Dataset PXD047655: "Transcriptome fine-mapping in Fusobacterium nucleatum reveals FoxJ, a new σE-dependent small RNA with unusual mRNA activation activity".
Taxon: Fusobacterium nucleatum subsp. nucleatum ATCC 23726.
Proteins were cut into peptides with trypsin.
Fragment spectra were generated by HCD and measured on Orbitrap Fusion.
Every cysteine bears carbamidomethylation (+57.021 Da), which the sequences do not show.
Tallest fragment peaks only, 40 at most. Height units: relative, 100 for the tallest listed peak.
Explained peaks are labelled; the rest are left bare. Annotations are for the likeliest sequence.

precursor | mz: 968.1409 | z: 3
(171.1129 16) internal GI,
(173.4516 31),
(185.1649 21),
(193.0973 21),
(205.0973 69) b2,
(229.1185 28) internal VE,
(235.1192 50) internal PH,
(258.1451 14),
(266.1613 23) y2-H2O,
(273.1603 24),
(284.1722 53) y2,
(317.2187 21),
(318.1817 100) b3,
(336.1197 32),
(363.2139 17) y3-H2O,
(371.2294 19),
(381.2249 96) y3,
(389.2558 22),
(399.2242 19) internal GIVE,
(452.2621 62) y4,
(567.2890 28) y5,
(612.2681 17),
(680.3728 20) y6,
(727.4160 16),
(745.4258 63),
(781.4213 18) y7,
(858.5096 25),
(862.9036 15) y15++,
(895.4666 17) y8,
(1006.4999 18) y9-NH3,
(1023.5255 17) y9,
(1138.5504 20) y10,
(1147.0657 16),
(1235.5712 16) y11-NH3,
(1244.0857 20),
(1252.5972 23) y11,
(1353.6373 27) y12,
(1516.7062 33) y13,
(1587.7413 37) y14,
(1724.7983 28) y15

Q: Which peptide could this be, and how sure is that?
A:
- FGIVEGLM[Oxidation]TTIHAYTNDQNTLDAPHK: 99%

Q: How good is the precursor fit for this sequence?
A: Calculated m/z: 968.1395; error: +1.4 ppm.

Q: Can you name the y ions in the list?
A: y2, y3, y4, y5, y6, y7, y8, y9, y10, y11, y12, y13, y14 and y15.

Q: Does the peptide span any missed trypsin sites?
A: None were missed.

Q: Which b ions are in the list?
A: b2 and b3.